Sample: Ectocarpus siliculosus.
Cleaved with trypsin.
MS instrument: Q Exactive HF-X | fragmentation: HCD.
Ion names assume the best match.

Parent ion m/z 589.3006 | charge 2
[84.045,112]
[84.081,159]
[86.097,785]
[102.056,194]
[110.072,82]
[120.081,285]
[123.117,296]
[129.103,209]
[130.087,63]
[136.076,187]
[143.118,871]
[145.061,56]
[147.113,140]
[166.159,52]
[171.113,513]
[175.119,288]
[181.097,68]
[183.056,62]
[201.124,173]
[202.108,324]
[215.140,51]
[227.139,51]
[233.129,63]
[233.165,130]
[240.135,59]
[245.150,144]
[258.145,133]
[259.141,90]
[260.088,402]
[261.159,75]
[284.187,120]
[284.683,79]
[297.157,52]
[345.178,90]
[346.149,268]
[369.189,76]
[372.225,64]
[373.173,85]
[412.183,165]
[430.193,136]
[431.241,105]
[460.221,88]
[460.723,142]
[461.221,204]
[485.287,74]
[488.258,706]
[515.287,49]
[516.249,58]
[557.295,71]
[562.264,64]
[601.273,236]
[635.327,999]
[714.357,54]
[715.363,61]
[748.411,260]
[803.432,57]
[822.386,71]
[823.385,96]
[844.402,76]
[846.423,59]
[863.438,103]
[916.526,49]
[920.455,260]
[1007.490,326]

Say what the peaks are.
175.119 is y1 +R, 431.241 is y5, 488.258 is y6 +G, 635.327 is y7 +F, 748.411 is y8 +I, 863.438 is y9 +D, 920.455 is y10 +G, 1007.490 is y11 +S, 171.113 is b2 +GL, 258.145 is b3 +S, 430.193 is b5 +GD, 240.135 is b3-H2O, 297.157 is b4-H2O, 412.183 is b5-H2O, 143.118 is a2, 145.061 is internal SG, 201.124 is internal LS, 233.165 is internal IF-CO, 260.088 is internal SGD, 261.159 is internal IF, 373.173 is internal LSGD, 86.097 is imm L/I, 120.081 is imm F

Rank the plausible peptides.
GLSGDIFGGGAAR
Confidence: very high

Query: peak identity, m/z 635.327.
What appears at m/z 635.327 is y7, namely the last 7 residues (FGGGAAR), charge 1+.

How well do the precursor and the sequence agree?
Calculated m/z 589.3016 implies an error of -1.8 ppm.

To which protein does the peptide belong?
Uncharacterized protein (Esi_0444_0011, D7G1A8), residues 141 to 153.

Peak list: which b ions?
b2, b3 and b5.